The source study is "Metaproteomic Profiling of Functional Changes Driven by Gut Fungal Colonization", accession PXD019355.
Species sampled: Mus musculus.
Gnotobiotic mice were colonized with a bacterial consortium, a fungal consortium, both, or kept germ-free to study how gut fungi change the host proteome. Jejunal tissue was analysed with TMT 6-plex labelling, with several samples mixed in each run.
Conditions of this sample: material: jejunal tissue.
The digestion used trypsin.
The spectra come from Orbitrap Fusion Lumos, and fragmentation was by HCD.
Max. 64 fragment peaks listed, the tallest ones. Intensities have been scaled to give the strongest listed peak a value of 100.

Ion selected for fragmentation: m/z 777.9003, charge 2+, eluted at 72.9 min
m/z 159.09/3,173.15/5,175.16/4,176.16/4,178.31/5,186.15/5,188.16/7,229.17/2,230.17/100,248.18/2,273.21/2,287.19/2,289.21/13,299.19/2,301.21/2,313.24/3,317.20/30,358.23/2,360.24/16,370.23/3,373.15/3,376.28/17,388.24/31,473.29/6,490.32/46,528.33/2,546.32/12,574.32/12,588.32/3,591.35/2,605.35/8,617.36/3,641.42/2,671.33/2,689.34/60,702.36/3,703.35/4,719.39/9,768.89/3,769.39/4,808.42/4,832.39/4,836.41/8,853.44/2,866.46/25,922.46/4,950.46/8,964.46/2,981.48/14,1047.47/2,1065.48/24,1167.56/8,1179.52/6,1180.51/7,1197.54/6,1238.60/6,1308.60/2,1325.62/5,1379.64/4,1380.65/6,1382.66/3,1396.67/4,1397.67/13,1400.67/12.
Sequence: (tmt)-SAWDFNDNK(tmt) - 99%
PTMs: a TMT 6/10/11-plex tag on the N-terminus and a TMT 6/10/11-plex tag on K9; Calculated monoisotopic mass: 1553.7880 Da; Error: -1.3 ppm; Share of listed intensity explained: 79%; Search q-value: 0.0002; Observed mass: 1553.786 Da; Specificity: one end was not made by the enzyme; Residues whose order the peaks leave open: none
Ion assignments:
m/z 159.09/3 "immonium W",173.15/5 "unknown",175.16/4 "unknown",176.16/4 "unknown",178.31/5 "unknown",186.15/5 "unknown",188.16/7 "unknown",229.17/2 "unknown",230.17/100 "tag ion",248.18/2 "unknown",273.21/2 "unknown",287.19/2 "unknown",289.21/13 "a1",299.19/2 "unknown",301.21/2 "unknown",313.24/3 "unknown",317.20/30 "b1",358.23/2 "unknown",360.24/16 "a2",370.23/3 "b2-18",373.15/3 "internal AWD",376.28/17 "y1",388.24/31 "b2",473.29/6 "y2-17",490.32/46 "y2",528.33/2 "unknown",546.32/12 "a3",574.32/12 "b3",588.32/3 "y3-17",591.35/2 "unknown",605.35/8 "y3",617.36/3 "unknown",641.42/2 "unknown",671.33/2 "b4-18",689.34/60 "b4",702.36/3 "y4-17",703.35/4 "unknown",719.39/9 "y4",768.89/3 "parent-18^2",769.39/4 "parent-17^2",808.42/4 "a5",832.39/4 "unknown",836.41/8 "b5",853.44/2 "unknown",866.46/25 "y5",922.46/4 "a6",950.46/8 "b6",964.46/2 "y6-17",981.48/14 "y6",1047.47/2 "b7-18",1065.48/24 "b7",1167.56/8 "y7",1179.52/6 "b8",1180.51/7 "unknown",1197.54/6 "unknown",1238.60/6 "y8",1308.60/2 "unknown",1325.62/5 "unknown",1379.64/4 "unknown",1380.65/6 "unknown",1382.66/3 "unknown",1396.67/4 "unknown",1397.67/13 "unknown",1400.67/12 "unknown".